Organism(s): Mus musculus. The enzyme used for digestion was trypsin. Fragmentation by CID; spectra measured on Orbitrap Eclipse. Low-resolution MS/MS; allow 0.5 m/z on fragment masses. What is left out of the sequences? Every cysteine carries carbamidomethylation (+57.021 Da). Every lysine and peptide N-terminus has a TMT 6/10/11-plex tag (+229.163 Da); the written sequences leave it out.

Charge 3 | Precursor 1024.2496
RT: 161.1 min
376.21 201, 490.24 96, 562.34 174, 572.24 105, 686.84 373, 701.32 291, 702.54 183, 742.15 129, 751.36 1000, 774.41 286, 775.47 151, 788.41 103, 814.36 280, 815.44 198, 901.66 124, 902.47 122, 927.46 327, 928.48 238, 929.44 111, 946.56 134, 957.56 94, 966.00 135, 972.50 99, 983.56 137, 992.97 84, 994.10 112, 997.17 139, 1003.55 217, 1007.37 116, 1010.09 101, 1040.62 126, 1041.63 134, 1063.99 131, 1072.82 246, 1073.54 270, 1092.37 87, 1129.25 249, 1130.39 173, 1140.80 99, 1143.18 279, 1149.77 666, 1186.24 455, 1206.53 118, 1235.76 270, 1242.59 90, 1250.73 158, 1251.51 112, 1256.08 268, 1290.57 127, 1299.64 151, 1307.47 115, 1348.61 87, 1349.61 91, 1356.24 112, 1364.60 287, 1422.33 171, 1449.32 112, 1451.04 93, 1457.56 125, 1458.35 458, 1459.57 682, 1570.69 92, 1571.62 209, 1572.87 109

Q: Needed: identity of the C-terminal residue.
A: Lysine [K].

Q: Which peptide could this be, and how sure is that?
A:
1. DNLELILTQSVDEIGVRGDLVSVK - 99%

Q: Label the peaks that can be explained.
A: 376.21 [y1] | 562.34 [y3] | 572.24 [b3] | 686.84 [y11++] | 701.32 [b4] | 751.36 [y12++] | 774.41 [y5] | 775.47 [y5 isotope] | 814.36 [b5] | 901.66 [y15++] | 927.46 [b6] | 946.56 [y7] | 966.00 [y16++] | 1040.62 [b7] | 1072.82 [y18++] | 1129.25 [y19++] | 1570.69 [b12]

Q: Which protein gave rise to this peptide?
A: Large ribosomal subunit protein bL9m (Mrpl9, Q99N94), residues 89 to 112.